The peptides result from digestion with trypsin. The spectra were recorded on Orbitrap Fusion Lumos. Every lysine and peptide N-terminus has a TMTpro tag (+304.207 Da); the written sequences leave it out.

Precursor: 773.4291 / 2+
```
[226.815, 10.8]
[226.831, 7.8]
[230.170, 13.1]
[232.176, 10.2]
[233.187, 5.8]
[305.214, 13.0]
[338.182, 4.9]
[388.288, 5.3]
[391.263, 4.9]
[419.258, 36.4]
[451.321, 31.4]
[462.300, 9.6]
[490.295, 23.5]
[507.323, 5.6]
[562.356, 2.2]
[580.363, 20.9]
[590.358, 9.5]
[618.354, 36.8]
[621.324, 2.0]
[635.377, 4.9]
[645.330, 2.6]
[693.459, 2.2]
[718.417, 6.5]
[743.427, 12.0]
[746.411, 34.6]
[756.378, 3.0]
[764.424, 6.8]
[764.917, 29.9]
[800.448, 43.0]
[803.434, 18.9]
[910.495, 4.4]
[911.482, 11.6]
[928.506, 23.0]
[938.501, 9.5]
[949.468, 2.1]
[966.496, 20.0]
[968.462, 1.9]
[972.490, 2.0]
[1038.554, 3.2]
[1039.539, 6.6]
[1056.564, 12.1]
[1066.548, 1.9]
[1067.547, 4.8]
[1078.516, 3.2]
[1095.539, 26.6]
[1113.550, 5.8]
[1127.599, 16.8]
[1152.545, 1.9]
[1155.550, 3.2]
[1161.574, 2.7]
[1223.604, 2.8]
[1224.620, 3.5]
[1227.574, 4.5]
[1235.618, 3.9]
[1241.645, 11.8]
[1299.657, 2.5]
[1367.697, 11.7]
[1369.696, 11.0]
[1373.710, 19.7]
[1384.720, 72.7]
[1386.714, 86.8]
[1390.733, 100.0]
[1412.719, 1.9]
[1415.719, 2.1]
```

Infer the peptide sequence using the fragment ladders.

The precursor is at m/z 773.4291, its charge is 2+, and its neutral mass is 1544.844 Da.

y ions, from the C-terminus, starting at water plus a proton (19.018):
y1 451.321: +432.303 = K(+304.21)
y2 580.363: +129.042 = E
y3 743.427: +163.064 = Y
y4 800.448: +57.021 = G
y5 928.506: +128.058 = Q
y6 1056.564: +128.058 = Q
y7 1127.599: +71.035 = A
From the last y ion to the whole peptide (MH+): 418.25 = N with the terminal +304.21

b series read N-terminus first; origin at a proton (1.007):
b1 419.258: +418.251 = N with the terminal +304.21
b2 490.295: +71.037 = A
b3 618.354: +128.059 = Q
b4 746.411: +128.057 = Q
b5 803.434: +57.023 = G
b6 966.496: +163.062 = Y
b7 1095.539: +129.043 = E
Beyond the last b ion, up to the whole peptide (MH+, less water): 432.30 = K(+304.21)

With a calculated mass of 1544.844 Da, NAQQGYEK is the matched peptide.

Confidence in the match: 0.99
Assignments: cleaved tag 305.214; a1 391.263; b1 419.258; y1 451.321; a2 462.300; b2 490.295; y2-H2O 562.356; y2 580.363; a3 590.358; b3 618.354; a4 718.417; y3 743.427; b4 746.411; precursor-H2O++ 764.424; precursor-NH3++ 764.917; y4 800.448; b5 803.434; y5-H2O 910.495; y5-NH3 911.482; y5 928.506; a6 938.501; b6-NH3 949.468; b6 966.496; y6-H2O 1038.554; y6-NH3 1039.539; y6 1056.564; a7 1067.547; b7-NH3 1078.516; b7 1095.539; y7 1127.599